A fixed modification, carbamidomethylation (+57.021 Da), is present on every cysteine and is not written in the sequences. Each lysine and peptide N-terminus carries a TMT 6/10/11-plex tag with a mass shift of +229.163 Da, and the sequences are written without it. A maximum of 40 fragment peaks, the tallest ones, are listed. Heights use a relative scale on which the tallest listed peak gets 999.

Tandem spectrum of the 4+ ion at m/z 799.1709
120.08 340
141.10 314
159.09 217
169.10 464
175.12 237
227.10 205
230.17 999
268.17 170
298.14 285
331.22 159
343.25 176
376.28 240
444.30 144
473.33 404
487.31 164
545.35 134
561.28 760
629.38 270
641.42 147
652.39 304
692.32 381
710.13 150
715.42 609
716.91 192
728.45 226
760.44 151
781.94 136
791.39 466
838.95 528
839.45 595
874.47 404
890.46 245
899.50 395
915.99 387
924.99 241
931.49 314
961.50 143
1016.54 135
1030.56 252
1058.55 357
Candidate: TITSQWKEEDATLSSPAVVMPTMGR
Estimated confidence: firm, 99%
Mods: only the fixed ones
Calculated mass: 3192.6565 Da
Share of listed intensity explained: 67%
Order not fixed by the main ion series: S4-Q5, W6-K7, E9-D10, L13-S15, P21-G24
Peaks accounted for:
  141.10 int(PA-CO)
  159.09 imm(W)
  169.10 int(PA)
  175.12 y_1
  230.17 tag ion
  268.17 int(PAV)
  331.22 b_1
  444.30 b_2
  487.31 int(KE)
  545.35 b_3
  561.28 y_5
  652.39 b_7(2+)
  692.32 y_6
  716.91 b_8(2+)
  760.44 b_5
  791.39 y_7
  838.95 b_10(2+)
  839.45 b_10(2+) 13C
  874.47 b_11(2+)
  890.46 y_8
  915.99 b_12-H2O(2+)
  924.99 b_12(2+)
  961.50 y_9
  1016.54 b_14-NH3(2+)
  1058.55 y_10

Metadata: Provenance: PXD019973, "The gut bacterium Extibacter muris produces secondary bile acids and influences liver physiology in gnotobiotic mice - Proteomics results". Organism: Mus musculus. Sample conditions: material: liver. Digest: trypsin. For these measurements the instrument was Q Exactive HF.